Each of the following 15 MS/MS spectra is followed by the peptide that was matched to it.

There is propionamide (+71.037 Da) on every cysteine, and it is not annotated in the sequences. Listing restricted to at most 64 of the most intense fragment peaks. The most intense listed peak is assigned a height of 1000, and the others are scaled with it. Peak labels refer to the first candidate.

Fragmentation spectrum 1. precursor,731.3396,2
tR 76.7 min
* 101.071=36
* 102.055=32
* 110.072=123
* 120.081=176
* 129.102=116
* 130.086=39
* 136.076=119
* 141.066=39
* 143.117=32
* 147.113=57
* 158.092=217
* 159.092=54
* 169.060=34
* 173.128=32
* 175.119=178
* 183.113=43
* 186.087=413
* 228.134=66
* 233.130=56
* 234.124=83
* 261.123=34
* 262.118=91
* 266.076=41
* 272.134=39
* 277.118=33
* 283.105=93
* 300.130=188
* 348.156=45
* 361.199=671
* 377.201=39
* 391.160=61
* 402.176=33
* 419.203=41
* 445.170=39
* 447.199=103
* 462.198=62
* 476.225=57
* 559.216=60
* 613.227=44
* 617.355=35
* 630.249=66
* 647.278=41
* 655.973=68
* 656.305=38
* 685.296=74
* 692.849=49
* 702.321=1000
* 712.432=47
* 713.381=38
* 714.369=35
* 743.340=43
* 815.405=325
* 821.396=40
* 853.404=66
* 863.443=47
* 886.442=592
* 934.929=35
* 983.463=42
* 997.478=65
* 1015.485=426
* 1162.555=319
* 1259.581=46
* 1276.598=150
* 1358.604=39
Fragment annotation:
102.055 imm E
120.081 imm F
158.092 a2
159.092 imm W
169.060 b2-NH3
175.119 y1
186.087 b2
234.124 NF-CO internal
262.118 NF internal
272.134 a3
277.118 FE internal
283.105 b3-NH3
300.130 b3
348.156 FEA internal
361.199 y2
391.160 NFE internal
419.203 a4
447.199 b4
462.198 ANFE internal
476.225 y3
559.216 b5-NH3
630.249 b6-NH3
647.278 b6
685.296 y5-NH3
702.321 y5
743.340 b7-NH3
815.405 y6
886.442 y7
997.478 y8-H2O
1015.485 y8
1162.555 y9
1259.581 y10-NH3
1276.598 y10
Peptide: NANFEALPEDWR
ID confidence: 99%
Other possibilities: none

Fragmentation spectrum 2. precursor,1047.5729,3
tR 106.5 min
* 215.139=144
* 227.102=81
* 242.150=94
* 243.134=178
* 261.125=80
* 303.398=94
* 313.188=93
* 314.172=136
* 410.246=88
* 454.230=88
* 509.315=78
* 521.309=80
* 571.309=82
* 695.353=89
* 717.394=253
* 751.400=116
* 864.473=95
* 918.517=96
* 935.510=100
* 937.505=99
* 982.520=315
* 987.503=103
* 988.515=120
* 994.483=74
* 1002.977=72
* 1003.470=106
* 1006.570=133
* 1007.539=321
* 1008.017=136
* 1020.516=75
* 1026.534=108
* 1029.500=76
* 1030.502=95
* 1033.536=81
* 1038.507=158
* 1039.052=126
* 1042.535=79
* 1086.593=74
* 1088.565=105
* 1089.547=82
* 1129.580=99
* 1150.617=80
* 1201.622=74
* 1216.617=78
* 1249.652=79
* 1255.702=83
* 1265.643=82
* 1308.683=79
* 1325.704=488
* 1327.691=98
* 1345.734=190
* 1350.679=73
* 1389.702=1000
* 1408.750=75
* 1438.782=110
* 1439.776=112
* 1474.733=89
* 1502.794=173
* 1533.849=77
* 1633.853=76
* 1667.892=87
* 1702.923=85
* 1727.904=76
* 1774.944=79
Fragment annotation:
215.139 a2
242.150 ALG internal
243.134 b2
313.188 ALGA internal
314.172 b3
571.309 b6
695.353 y11(2+)
918.517 y8-CH4SO
982.520 y8
1129.580 y9
1325.704 y11-CH4SO
1389.702 y11
1438.782 b16
1439.776 b16 M+1
1502.794 y12
1702.923 y14
Peptide: ELAVSALGAIATAAQASLLPYFPAIM[Oxidation]EHLR
ID confidence: 90%
Other possibilities: none

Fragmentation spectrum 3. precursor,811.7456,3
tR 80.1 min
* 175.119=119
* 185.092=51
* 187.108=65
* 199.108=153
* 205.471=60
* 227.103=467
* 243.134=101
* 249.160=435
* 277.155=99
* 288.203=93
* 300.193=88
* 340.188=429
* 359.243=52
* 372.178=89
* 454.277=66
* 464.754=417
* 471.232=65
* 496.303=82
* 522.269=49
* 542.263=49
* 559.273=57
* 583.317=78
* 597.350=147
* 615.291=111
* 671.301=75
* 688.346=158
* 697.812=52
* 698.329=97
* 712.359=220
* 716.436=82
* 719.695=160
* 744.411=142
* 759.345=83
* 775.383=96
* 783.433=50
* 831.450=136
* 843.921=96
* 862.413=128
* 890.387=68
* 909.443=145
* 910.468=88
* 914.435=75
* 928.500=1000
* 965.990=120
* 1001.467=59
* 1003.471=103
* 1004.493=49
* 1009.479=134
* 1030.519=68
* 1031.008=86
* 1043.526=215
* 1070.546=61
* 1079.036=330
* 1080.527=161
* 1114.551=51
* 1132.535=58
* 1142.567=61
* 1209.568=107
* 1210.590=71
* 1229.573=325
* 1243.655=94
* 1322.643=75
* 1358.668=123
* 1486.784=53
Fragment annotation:
175.119 y1
185.092 PS internal
199.108 PE-CO internal
227.103 PE internal
243.134 EL internal
249.160 a2
277.155 b2
288.203 y2
340.188 LPE internal
359.243 y3
464.754 y8(2+)
471.232 PELM internal
496.303 y4
522.269 y9(2+)
542.263 PELMA internal
597.350 y5
719.695 y19(3+)
744.411 y6
831.450 y7
843.921 y15(2+)
909.443 y16(2+)
928.500 y8
965.990 y17(2+)
1030.519 y18(2+)
1043.526 y9
1079.036 y19(2+)
1243.655 y11
1358.668 y12
1486.784 y13
Peptide: YLPELMAEKDSLDPSFTHALR
ID confidence: 99%
Other possibilities: none

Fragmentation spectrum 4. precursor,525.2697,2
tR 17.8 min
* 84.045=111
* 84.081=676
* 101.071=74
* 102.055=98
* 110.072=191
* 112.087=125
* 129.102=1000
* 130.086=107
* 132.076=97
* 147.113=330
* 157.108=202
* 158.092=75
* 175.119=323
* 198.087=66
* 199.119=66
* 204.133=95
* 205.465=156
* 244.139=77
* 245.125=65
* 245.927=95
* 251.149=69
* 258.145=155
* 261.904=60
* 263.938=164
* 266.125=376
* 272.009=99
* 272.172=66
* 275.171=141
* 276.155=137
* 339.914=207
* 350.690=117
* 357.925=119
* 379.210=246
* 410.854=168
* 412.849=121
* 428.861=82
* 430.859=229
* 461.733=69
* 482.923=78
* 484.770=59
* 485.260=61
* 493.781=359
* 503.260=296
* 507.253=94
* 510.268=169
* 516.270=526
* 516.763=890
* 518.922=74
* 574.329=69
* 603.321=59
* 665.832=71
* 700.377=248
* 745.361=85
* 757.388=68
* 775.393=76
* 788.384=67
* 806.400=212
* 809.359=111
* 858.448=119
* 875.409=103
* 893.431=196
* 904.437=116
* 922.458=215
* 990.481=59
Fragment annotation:
112.087 imm R-NH3
157.108 y1-H2O
158.092 y1-NH3
175.119 y1
244.139 b2
245.125 y2-NH3
516.270 parent-H2O(2+)
516.763 parent-NH3(2+)
788.384 b8
806.400 y8
875.409 b9
893.431 y9
Peptide: RSPTGSTTSR
ID confidence: 90%
Other possibilities: none

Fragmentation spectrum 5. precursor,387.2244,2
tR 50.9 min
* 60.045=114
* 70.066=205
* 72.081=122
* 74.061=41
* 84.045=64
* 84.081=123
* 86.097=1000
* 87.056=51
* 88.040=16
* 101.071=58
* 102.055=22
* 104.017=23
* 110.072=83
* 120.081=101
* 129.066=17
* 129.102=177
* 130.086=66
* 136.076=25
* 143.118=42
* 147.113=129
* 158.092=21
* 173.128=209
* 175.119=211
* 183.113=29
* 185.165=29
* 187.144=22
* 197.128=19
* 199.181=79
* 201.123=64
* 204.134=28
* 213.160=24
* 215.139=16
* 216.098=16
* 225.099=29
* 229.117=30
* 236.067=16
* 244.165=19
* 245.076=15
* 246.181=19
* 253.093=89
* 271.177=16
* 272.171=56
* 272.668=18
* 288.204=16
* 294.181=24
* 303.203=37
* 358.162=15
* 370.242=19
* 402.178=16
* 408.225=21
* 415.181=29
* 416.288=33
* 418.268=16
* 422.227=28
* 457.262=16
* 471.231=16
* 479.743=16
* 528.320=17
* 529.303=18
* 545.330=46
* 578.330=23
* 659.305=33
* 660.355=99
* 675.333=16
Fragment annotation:
72.081 imm V
84.045 imm E-H2O
84.081 imm K-NH3
86.097 imm L/I
88.040 imm D
102.055 imm E
129.102 y1-H2O
130.086 y1-NH3
147.113 y1
201.123 a2
229.117 b2
245.076 DE internal
246.181 y2
303.203 y3
358.162 b3
415.181 DELG internal
416.288 y4
545.330 y5
660.355 y6
Peptide: LDELGVK
ID confidence: 99%
Other possibilities: none

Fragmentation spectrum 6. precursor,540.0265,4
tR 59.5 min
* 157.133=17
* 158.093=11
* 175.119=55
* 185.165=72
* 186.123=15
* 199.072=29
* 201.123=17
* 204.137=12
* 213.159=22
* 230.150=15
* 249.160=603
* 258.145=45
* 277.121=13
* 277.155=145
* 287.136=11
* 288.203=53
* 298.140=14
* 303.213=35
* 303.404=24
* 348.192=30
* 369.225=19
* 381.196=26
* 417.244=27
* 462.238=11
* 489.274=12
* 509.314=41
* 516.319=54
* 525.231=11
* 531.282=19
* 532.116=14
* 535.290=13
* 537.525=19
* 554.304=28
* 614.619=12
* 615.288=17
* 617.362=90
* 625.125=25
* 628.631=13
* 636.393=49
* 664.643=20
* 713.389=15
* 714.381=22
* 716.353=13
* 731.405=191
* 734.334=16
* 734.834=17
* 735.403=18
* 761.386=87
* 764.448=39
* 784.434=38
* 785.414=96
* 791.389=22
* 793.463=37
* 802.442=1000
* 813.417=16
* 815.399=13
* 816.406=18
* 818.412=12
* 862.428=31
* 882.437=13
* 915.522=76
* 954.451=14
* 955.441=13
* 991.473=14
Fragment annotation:
185.165 a2
213.159 b2
381.196 y6(2+)
535.290 y4
761.386 y6
862.428 y7
991.473 y8
Peptide: VLSTTKPFEYETPEMEKK
ID confidence: 90%
Other possibilities: none

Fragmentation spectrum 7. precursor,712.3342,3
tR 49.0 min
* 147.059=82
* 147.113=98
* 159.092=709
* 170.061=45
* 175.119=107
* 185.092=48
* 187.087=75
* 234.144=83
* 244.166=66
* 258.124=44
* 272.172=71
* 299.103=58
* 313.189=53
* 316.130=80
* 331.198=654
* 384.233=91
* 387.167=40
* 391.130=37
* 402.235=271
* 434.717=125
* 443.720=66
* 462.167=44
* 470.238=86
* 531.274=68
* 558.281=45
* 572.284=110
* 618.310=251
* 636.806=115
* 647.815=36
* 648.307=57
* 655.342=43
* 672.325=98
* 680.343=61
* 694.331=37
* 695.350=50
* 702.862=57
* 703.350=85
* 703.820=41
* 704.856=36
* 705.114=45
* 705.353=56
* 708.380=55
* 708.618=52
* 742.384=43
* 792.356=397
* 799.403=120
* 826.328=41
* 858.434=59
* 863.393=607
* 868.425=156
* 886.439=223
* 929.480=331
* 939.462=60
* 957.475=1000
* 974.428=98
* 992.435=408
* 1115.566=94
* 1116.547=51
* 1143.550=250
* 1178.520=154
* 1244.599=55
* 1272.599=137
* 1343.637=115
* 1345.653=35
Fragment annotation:
147.113 y1
159.092 imm W
185.092 PS internal
234.144 y2
258.124 AW internal
313.189 y3-H2O
316.130 WE internal
331.198 y3
384.233 b4
387.167 AWE internal
391.130 CSE internal
402.235 y4
434.717 b10-H2O(2+)
443.720 b10(2+)
462.167 EACS internal
470.238 b11-H2O(2+)
531.274 y5
572.284 b12(2+)
618.310 y6
636.806 b13(2+)
672.325 b14(2+)
742.384 b8
792.356 y7
799.403 b9
863.393 y8
868.425 b10-H2O
886.439 b10
929.480 a11
939.462 b11-H2O
957.475 b11
974.428 y9-H2O
992.435 y9
1115.566 a12
1143.550 b12
1178.520 y10
1244.599 a13
1272.599 b13
1343.637 b14
Peptide: AGVRPSSSGSAWEACSEAPSK
ID confidence: 99%
Other possibilities: none

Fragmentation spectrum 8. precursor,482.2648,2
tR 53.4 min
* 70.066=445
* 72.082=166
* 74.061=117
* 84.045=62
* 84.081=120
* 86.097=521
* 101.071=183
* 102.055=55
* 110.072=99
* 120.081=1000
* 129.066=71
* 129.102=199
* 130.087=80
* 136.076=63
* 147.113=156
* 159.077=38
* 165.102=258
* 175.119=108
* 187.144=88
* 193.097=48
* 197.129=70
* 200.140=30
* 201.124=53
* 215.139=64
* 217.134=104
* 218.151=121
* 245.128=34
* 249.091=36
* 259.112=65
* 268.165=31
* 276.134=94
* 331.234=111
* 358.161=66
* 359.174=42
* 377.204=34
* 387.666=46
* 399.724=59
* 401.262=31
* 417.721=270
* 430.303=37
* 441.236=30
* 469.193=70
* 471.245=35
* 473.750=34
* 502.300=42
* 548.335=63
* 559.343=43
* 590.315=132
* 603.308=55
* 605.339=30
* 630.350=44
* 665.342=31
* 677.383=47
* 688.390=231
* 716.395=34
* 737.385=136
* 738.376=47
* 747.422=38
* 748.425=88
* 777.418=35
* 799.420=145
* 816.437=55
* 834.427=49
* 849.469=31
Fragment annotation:
72.082 imm V
84.045 imm E-H2O
84.081 imm K-NH3
86.097 imm L/I
101.071 imm Q
102.055 imm E
120.081 imm F
129.102 y1-H2O
130.087 y1-NH3
147.113 y1
200.140 y2-H2O
201.124 y2-NH3
218.151 y2
259.112 b2-NH3
276.134 b2
331.234 y3
358.161 EEV internal
399.724 y7-H2O(2+)
430.303 y4
471.245 EEVL internal
473.750 parent-NH3(2+)
559.343 y5
688.390 y6
799.420 y7-NH3
816.437 y7
Peptide: FQEEVLAK
ID confidence: 99%
Other possibilities: none

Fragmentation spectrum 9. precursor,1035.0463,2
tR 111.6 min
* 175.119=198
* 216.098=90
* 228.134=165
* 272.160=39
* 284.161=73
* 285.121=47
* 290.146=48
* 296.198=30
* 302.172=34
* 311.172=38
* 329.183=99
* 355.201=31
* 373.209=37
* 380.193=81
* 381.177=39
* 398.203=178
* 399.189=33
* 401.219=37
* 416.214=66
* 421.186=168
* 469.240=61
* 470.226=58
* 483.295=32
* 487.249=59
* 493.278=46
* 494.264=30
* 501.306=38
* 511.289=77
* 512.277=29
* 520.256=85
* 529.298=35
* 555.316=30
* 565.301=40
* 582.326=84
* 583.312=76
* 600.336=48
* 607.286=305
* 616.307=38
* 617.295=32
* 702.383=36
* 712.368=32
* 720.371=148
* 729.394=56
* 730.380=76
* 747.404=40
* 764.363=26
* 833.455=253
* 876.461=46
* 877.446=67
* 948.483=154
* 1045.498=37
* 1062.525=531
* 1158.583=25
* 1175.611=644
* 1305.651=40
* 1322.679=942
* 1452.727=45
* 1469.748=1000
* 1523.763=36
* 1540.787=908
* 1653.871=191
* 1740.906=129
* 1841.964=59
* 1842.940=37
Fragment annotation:
175.119 y1
216.098 NT internal
228.134 b2
272.160 SLA internal
284.161 TSL-H2O internal
290.146 y2
302.172 TSL internal
311.172 b3-H2O
329.183 b3
373.209 TSLA internal
398.203 b4-H2O
399.189 b4-NH3
416.214 b4
421.186 y3
501.306 a5
511.289 b5-H2O
512.277 b5-NH3
520.256 y4
529.298 b5
582.326 b6-H2O
583.312 b6-NH3
600.336 b6
607.286 y5
720.371 y6
729.394 b7-H2O
730.380 b7-NH3
747.404 b7
833.455 y7
876.461 b8-H2O
877.446 b8-NH3
948.483 y8
1045.498 y9-NH3
1062.525 y9
1158.583 y10-NH3
1175.611 y10
1305.651 y11-NH3
1322.679 y11
1452.727 y12-NH3
1469.748 y12
1523.763 y13-NH3
1540.787 y13
1653.871 y14
1740.906 y15
1841.964 y16
Peptide: LNTSLAFFLNDLLSVMDR
ID confidence: 98%
Other possibilities: none

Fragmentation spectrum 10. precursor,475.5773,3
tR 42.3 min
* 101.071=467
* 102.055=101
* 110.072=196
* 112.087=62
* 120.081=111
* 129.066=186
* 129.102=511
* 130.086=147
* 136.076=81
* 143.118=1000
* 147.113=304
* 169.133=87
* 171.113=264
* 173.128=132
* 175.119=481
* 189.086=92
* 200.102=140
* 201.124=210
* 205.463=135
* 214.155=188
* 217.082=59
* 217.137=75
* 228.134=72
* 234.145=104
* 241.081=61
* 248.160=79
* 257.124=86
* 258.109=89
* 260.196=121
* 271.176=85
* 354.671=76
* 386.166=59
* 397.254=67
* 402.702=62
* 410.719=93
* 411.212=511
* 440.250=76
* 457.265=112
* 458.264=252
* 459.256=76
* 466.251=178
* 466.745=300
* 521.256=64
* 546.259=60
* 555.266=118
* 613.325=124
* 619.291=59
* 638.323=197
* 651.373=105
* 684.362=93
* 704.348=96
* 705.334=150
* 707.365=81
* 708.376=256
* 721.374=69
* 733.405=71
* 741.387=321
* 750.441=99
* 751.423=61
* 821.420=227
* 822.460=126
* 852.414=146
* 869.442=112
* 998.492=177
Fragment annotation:
101.071 imm Q
102.055 imm E
110.072 imm H
129.102 y1-H2O
130.086 y1-NH3
143.118 a2
147.113 y1
171.113 b2
228.134 b3
257.124 GAQ internal
260.196 y2
386.166 QEQ internal
397.254 y3
555.266 y10-NH3(2+)
613.325 y5
619.291 y12-NH3(2+)
684.362 y6
741.387 y7
852.414 y8-NH3
869.442 y8
998.492 y9
Peptide: GLGAQEQGATDHIK
ID confidence: 99%
Other possibilities: none

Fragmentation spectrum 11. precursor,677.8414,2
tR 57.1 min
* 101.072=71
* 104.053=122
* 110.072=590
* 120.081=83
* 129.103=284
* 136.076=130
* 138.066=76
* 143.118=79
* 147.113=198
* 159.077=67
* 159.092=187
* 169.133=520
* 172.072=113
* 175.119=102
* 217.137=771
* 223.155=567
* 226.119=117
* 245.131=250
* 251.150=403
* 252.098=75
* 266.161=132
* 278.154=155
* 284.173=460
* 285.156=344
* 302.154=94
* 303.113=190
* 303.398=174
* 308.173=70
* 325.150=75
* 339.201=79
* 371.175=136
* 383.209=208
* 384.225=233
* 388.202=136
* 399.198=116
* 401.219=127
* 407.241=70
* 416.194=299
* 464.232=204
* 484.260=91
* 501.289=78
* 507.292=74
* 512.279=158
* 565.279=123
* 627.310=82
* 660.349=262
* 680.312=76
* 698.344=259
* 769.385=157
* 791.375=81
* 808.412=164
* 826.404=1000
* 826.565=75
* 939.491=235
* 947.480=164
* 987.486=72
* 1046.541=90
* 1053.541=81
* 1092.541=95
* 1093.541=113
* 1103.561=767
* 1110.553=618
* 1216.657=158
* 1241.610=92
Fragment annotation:
104.053 imm M
110.072 imm H
129.103 y1-H2O
147.113 y1
172.072 GN internal
217.137 a2
245.131 b2
266.161 y2-H2O
284.173 y2
285.156 GNL internal
302.154 b3
303.113 MGN internal
388.202 a4
399.198 y3
416.194 b4
512.279 y4
627.310 y5
698.344 y6
769.385 y7
826.404 y8
939.491 y9
1053.541 y10
1092.541 y11-H2O
1093.541 y11-NH3
1110.553 y11
1241.610 y12
Peptide: IMGNLGAADIDHK
ID confidence: 99%
Other possibilities: none

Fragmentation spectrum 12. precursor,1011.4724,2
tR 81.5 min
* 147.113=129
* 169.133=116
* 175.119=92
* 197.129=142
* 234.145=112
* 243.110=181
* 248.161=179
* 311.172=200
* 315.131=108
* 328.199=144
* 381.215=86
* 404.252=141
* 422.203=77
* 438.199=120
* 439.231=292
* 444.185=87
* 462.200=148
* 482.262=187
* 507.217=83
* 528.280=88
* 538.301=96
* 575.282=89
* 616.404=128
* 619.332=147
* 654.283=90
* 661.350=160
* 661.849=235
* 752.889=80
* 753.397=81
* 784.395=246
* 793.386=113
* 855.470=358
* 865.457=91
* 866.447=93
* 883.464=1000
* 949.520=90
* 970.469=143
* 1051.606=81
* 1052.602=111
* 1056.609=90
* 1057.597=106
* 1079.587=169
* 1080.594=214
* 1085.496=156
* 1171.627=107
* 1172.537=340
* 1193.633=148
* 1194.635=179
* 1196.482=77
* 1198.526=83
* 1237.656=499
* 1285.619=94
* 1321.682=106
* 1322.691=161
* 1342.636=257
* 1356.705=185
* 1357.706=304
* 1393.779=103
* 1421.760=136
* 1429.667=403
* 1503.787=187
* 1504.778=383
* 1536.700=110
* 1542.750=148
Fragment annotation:
147.113 y1
234.145 y2
315.131 b4-H2O
381.215 y3
462.200 b5-H2O
482.262 y4
575.282 b6-H2O
970.469 y8
1085.496 y9
1172.537 y10
1285.619 y11
1342.636 y12
1429.667 y13
1542.750 y14
Peptide: SSGTFLSGLSDCTNVTFSK
ID confidence: 90%
Other possibilities: none

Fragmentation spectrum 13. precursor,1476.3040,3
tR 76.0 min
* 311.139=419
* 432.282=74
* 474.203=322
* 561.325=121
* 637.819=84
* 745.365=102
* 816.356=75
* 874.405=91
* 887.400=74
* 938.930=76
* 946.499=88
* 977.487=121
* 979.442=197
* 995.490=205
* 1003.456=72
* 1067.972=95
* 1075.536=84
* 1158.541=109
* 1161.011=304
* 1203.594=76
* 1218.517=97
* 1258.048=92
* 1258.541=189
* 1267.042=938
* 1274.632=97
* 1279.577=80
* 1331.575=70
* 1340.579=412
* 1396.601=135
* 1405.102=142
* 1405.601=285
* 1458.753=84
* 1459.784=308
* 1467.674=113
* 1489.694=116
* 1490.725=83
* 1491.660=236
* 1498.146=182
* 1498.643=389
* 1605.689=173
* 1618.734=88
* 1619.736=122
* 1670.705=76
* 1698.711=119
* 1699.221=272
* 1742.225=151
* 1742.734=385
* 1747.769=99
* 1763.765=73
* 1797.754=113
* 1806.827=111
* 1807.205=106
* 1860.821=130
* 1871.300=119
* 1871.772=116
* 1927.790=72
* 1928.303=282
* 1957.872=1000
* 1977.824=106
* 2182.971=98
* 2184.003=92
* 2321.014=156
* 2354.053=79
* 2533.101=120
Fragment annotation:
311.139 b2
432.282 y4
474.203 b3
561.325 y5
637.819 y11(2+)
745.365 y13(2+)
816.356 b6
874.405 y15(2+)
938.930 y16(2+)
946.499 y8
1003.456 y17(2+)
1067.972 y18(2+)
1075.536 y9
1161.011 y20(2+)
1203.594 y10
1218.517 y21(2+)
1258.048 y22-H2O(2+)
1258.541 y22-NH3(2+)
1267.042 y22(2+)
1274.632 y11
1331.575 y23-H2O(2+)
1340.579 y23(2+)
1396.601 y24-NH3(2+)
1405.102 y24(2+)
1405.601 y24(2+) M+1
1498.146 y25(2+)
1498.643 y25(2+) M+1
1605.689 y27(2+)
1698.711 y29(2+)
1699.221 y29(2+) M+1
1742.225 y30(2+)
1742.734 y30(2+) M+1
1797.754 y31-NH3(2+)
1927.790 y33(2+)
1928.303 y33(2+) M+1
2321.014 y20
2533.101 y22
Peptide: YFYVNEQSGESQWEFPDGEEEEEESQAQENRDETLAK
ID confidence: 99%
Other possibilities: none

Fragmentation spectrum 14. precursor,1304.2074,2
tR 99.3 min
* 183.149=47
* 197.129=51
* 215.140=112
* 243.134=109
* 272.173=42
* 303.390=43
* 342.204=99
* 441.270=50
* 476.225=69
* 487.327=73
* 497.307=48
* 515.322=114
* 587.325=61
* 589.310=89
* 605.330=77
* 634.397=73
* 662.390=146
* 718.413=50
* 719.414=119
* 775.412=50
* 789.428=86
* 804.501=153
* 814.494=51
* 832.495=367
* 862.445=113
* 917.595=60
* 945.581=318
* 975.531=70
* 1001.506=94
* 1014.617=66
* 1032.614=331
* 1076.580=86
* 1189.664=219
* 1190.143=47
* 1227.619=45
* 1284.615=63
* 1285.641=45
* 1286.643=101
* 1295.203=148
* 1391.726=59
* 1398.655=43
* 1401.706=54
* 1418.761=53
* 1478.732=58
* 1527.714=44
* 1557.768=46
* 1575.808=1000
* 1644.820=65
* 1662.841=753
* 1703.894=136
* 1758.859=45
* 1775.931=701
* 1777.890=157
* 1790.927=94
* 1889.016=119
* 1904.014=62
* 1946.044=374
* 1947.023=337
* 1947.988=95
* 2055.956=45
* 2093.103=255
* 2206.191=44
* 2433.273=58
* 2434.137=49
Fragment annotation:
197.129 LT-H2O internal
215.140 LT internal
476.225 y3
487.327 a5
497.307 b5-H2O
515.322 b5
589.310 y4
634.397 a6
662.390 b6
719.414 b7
775.412 y6
804.501 a8
814.494 b8-H2O
832.495 b8
862.445 y7
945.581 b9
975.531 y8
1032.614 b10
1076.580 y9
1189.664 y10
1295.203 parent-H2O(2+)
1391.726 y12
1418.761 b14
1575.808 y14
1644.820 y15-H2O
1662.841 y15
1775.931 y16
1889.016 y17
1946.044 y18
2093.103 y19
2206.191 y20
Peptide: KVSSLFGILSPSSDLTLSSVLWDR
ID confidence: 99%
Other possibilities: none

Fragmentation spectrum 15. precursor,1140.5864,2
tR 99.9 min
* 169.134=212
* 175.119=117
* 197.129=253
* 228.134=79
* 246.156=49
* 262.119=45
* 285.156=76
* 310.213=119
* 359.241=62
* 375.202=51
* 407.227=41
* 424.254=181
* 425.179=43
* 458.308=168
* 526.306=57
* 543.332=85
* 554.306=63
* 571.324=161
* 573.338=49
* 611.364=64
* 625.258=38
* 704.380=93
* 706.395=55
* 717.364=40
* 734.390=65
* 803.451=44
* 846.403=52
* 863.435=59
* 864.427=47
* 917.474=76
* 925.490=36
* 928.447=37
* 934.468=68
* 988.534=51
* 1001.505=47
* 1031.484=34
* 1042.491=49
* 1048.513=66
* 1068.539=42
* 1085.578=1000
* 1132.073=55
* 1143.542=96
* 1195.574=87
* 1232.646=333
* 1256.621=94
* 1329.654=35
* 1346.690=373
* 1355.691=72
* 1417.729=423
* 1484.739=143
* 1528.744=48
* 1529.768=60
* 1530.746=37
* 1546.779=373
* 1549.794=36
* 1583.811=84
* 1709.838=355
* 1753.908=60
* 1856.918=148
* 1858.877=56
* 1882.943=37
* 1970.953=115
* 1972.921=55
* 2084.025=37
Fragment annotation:
169.134 a2
175.119 y1
197.129 b2
228.134 LN internal
246.156 y2
262.119 NF internal
285.156 ANV internal
310.213 b3
359.241 y3
375.202 LNF internal
407.227 b4-NH3
424.254 b4
458.308 y4
543.332 a5
554.306 b5-NH3
571.324 b5
573.338 y5
704.380 y6
706.395 a6
717.364 b6-NH3
734.390 b6
803.451 y7
846.403 b7-NH3
863.435 b7
934.468 b8
988.534 y9
1031.484 b9-NH3
1048.513 b9
1068.539 y10-NH3
1085.578 y10
1132.073 parent-NH3(2+)
1195.574 b10
1232.646 y11
1329.654 y12-NH3
1346.690 y12
1417.729 y13
1528.744 y14-H2O
1546.779 y14
1709.838 y15
1856.918 y16
1970.953 y17
2084.025 y18
Peptide: PVLNFYEANFPANVMDVIAR
ID confidence: 90%
Other possibilities: none

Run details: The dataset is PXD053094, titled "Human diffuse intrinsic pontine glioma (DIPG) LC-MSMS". Species: Homo sapiens. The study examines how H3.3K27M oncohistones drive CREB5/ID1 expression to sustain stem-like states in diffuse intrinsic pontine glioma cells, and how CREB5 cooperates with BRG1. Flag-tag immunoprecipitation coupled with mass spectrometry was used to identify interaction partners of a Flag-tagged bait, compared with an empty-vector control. Recorded for this sample: material: anti-Flag immunoprecipitate from whole-cell lysate; extract: Flag affinity pull-down, SDS-PAGE gel bands. Protein cleavage by trypsin. Spectra were recorded on Q Exactive HF using HCD fragmentation.